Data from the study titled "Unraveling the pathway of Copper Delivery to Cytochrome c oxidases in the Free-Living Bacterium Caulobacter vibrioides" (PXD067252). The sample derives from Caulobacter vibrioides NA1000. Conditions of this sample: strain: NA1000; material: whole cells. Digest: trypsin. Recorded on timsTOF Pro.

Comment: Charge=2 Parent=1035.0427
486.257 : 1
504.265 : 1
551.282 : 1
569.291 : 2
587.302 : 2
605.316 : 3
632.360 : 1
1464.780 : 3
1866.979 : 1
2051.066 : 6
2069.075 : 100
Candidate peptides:
1) TTSTLTPDEIHQLGLDTVK	tentative, 60%
Precursor neutral mass: 2068.071 Da
Fragment matches:
b5-H2O: 486.26
b5: 504.27
b6-H2O: 587.30
b6: 605.32
y6: 632.36
y13: 1464.78
y17: 1866.98
p: 2069.08